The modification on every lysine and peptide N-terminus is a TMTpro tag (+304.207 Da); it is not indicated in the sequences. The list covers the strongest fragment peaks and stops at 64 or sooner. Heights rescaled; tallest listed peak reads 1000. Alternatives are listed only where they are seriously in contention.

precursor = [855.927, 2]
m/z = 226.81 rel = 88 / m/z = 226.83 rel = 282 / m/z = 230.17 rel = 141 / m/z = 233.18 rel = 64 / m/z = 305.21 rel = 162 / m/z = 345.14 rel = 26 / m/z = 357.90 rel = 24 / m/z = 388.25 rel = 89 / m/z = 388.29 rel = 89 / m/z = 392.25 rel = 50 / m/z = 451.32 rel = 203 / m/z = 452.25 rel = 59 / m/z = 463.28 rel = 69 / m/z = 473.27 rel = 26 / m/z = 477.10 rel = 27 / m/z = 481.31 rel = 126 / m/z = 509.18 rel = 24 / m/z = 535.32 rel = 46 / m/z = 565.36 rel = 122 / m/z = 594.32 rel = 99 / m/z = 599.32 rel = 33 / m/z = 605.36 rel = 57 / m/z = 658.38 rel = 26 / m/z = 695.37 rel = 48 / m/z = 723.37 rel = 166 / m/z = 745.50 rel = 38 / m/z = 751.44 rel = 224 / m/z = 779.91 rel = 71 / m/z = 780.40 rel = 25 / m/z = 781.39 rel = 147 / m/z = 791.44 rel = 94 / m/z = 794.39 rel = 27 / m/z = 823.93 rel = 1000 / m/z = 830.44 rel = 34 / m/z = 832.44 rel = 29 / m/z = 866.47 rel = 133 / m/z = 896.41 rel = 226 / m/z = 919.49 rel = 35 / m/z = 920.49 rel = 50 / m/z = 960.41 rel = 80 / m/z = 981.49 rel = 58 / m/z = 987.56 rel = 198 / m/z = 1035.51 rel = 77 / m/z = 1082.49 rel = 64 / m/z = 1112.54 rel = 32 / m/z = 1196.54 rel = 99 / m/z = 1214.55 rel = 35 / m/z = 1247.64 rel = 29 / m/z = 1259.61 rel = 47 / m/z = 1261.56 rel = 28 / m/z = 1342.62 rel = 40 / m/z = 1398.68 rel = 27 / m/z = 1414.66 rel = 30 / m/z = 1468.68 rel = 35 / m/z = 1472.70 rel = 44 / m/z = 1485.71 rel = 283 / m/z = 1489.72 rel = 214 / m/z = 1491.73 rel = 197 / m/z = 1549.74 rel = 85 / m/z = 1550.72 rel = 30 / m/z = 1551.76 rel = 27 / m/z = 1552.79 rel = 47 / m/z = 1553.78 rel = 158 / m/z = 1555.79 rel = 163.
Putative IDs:
* M(ox)FMDDWNK - almost certain, 99%
Elemental formula: C64[13C]14H117N13[15N]4O21S2
Bonds covered: 7 of 7
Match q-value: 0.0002
Measured neutral mass: 1709.839 Da
Peak assignments:
m/z = 226.81 rel = 88 assignment = none / m/z = 226.83 rel = 282 assignment = none / m/z = 230.17 rel = 141 assignment = none / m/z = 233.18 rel = 64 assignment = none / m/z = 305.21 rel = 162 assignment = intact tag / m/z = 345.14 rel = 26 assignment = none / m/z = 357.90 rel = 24 assignment = none / m/z = 388.25 rel = 89 assignment = none / m/z = 388.29 rel = 89 assignment = none / m/z = 392.25 rel = 50 assignment = none / m/z = 451.32 rel = 203 assignment = y1 / m/z = 452.25 rel = 59 assignment = b1 / m/z = 463.28 rel = 69 assignment = none / m/z = 473.27 rel = 26 assignment = none / m/z = 477.10 rel = 27 assignment = none / m/z = 481.31 rel = 126 assignment = none / m/z = 509.18 rel = 24 assignment = none / m/z = 535.32 rel = 46 assignment = b2-CH4SO / m/z = 565.36 rel = 122 assignment = y2 / m/z = 594.32 rel = 99 assignment = none / m/z = 599.32 rel = 33 assignment = b2 / m/z = 605.36 rel = 57 assignment = none / m/z = 658.38 rel = 26 assignment = none / m/z = 695.37 rel = 48 assignment = none / m/z = 723.37 rel = 166 assignment = none / m/z = 745.50 rel = 38 assignment = none / m/z = 751.44 rel = 224 assignment = y3 / m/z = 779.91 rel = 71 assignment = none / m/z = 780.40 rel = 25 assignment = none / m/z = 781.39 rel = 147 assignment = b4-CH4SO / m/z = 791.44 rel = 94 assignment = none / m/z = 794.39 rel = 27 assignment = none / m/z = 823.93 rel = 1000 assignment = precursor-CH4SO 2+ / m/z = 830.44 rel = 34 assignment = none / m/z = 832.44 rel = 29 assignment = none / m/z = 866.47 rel = 133 assignment = y4 / m/z = 896.41 rel = 226 assignment = b5-CH4SO / m/z = 919.49 rel = 35 assignment = none / m/z = 920.49 rel = 50 assignment = none / m/z = 960.41 rel = 80 assignment = b5 / m/z = 981.49 rel = 58 assignment = y5 / m/z = 987.56 rel = 198 assignment = none / m/z = 1035.51 rel = 77 assignment = none / m/z = 1082.49 rel = 64 assignment = b6-CH4SO / m/z = 1112.54 rel = 32 assignment = y6 / m/z = 1196.54 rel = 99 assignment = b7-CH4SO / m/z = 1214.55 rel = 35 assignment = none / m/z = 1247.64 rel = 29 assignment = none / m/z = 1259.61 rel = 47 assignment = y7 / m/z = 1261.56 rel = 28 assignment = none / m/z = 1342.62 rel = 40 assignment = none / m/z = 1398.68 rel = 27 assignment = none / m/z = 1414.66 rel = 30 assignment = none / m/z = 1468.68 rel = 35 assignment = none / m/z = 1472.70 rel = 44 assignment = none / m/z = 1485.71 rel = 283 assignment = none / m/z = 1489.72 rel = 214 assignment = none / m/z = 1491.73 rel = 197 assignment = none / m/z = 1549.74 rel = 85 assignment = none / m/z = 1550.72 rel = 30 assignment = none / m/z = 1551.76 rel = 27 assignment = none / m/z = 1552.79 rel = 47 assignment = none / m/z = 1553.78 rel = 158 assignment = none / m/z = 1555.79 rel = 163 assignment = none.

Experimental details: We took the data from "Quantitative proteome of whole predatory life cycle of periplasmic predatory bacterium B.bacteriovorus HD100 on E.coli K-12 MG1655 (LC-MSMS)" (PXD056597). Source species: Bdellovibrio bacteriovorus HD100. Conditions of this sample: strain: HD100 and K-12 MG1655; material: cell pellet; genotype: wild type; medium: Ca/HEPES buffer. Digestion: trypsin. The instrument used was Orbitrap Fusion Lumos.